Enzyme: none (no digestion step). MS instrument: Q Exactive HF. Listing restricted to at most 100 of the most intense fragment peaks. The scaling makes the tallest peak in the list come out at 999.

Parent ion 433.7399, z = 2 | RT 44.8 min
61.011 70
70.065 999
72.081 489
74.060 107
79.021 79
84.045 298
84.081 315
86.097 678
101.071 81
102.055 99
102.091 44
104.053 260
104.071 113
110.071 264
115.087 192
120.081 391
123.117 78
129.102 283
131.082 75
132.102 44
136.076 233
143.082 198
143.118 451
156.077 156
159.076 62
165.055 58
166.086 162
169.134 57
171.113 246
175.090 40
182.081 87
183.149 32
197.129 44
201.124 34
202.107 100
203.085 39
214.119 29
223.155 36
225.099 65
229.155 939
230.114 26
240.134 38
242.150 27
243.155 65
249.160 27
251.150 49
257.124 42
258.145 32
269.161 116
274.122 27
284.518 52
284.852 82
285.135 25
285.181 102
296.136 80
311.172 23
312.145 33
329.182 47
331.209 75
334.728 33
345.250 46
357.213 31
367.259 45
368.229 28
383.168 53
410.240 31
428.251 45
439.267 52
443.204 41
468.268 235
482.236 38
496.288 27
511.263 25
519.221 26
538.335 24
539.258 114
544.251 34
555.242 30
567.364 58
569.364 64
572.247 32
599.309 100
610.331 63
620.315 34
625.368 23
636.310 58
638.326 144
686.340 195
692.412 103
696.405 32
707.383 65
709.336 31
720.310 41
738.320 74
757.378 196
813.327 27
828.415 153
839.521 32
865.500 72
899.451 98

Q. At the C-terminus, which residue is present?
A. Residue: leucine or isoleucine (L/I).

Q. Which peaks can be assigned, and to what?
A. 70.07: immonium P; 72.08: immonium V; 74.06: a(1); 86.10: immonium L/I; 110.07: immonium H; 132.10: y(1); 229.16: y(2); 383.17: b(4); 482.24: b(5); 511.26: a(6); 539.26: b(6); 610.33: a(7); 620.32: b(7)-H2O; 638.33: b(7)

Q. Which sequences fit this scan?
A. TSGHVGVPL
Conf.: strong

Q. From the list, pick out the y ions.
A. y1 and y2.

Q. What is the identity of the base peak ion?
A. m/z 70.065, ion immonium P, the immonium ion of proline.